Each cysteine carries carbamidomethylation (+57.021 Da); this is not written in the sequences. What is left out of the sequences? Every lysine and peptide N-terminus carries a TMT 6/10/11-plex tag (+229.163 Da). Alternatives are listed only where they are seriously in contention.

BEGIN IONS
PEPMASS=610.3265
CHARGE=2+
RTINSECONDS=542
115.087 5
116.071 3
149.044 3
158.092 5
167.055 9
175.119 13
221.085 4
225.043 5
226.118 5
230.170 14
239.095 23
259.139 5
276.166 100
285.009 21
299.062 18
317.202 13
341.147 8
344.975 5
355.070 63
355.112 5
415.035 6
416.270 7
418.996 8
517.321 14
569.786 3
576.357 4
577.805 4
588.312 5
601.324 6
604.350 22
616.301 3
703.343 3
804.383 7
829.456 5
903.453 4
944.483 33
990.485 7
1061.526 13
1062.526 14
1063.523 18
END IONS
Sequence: SVTSPQDTR, 99%
Theoretical neutral mass: 1218.6407 Da
Precursor mass error: -1.9 ppm
Matched intensity: 53%
Bond coverage: 7 of 8
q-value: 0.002
Observed mass: 1218.638 Da
Termini: one end was not made by the enzyme
Order not shown by the fragments: P5-Q6
Fragment annotation:
175.119 y1
276.166 y2
616.301 y5
703.343 y6
804.383 y7
903.453 y8
317.202 b1
416.270 b2
517.321 b3
604.350 b4
829.456 b6
944.483 b7
158.092 y1-NH3
259.139 y2-NH3
576.357 a4
601.324 precursor-H2O++
226.118 int PQ
341.147 int PQD
230.170 cleaved tag

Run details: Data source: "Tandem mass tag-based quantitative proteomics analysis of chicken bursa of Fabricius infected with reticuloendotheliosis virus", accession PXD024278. The sample was obtained from Gallus gallus. Sample conditions: strain: specific-pathogen-free chicken; material: bursa of Fabricius; fraction: 8. Protease: trypsin. Precursors were fragmented using HCD; instrument: Q Exactive Plus.